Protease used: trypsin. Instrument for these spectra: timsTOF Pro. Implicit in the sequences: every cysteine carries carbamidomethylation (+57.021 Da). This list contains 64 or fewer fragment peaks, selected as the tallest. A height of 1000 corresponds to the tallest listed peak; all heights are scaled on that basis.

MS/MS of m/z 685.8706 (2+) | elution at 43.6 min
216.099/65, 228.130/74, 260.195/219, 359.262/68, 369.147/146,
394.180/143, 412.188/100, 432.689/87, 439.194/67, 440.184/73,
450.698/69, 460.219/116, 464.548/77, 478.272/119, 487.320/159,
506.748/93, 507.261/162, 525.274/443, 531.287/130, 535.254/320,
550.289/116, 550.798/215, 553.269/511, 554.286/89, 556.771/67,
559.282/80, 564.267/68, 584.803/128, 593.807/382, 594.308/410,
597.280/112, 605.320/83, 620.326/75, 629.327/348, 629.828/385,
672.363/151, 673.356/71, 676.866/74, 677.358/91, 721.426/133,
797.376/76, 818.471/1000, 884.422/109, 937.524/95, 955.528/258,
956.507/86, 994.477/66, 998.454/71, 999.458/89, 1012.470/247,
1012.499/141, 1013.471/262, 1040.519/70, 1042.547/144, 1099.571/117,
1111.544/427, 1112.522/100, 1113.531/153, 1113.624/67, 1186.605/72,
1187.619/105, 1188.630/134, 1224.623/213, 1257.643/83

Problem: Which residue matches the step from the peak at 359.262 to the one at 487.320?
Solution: Peak-to-peak difference 128.058; matches glutamine (Q), residue mass 128.059.

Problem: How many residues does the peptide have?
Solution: Number of residues: 13.

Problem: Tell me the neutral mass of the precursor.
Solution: That works out to 1369.727 Da: (m/z − 1.00728) × 2.

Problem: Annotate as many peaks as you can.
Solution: 818.471 y7, 553.269 b6, 525.274 a6, 1111.544 b11, 594.308 y11²⁺ 13C, 629.828 y12²⁺ 13C, 593.807 y11²⁺, 629.327 y12²⁺, 535.254 b6-H2O, 1013.471 b10 13C, 955.528 y8, 1012.470 b10, 260.195 y2, 1224.623 b12, 487.320 y4, 672.363 int(PFSQVL), 369.147 int(SGSH), 1042.547 y9, 721.426 y6, 584.803 y11-H2O²⁺, 478.272 y8²⁺, 1099.571 y10, 460.219 int(PFSQ), 550.289 y10²⁺, 884.422 b9, 937.524 y8-H2O, 506.748 b10²⁺, 677.358 precursor-NH3²⁺, 1257.643 y12, 559.282 int(PFSQV), 797.376 b8, 620.326 y12-H2O²⁺, 676.866 precursor-H2O²⁺, 1186.605 y11, 359.262 y3, 994.477 b10-H2O

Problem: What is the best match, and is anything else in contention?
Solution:
* IASGSHPFSQVLK | 0.99

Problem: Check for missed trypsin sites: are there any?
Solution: The peptide contains none.

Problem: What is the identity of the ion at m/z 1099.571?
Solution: Identity of m/z 1099.571: y10 - the last 10 residues (GSHPFSQVLK), charge 1+.

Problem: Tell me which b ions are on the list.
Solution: b6, b8, b9, b10, b11 and b12.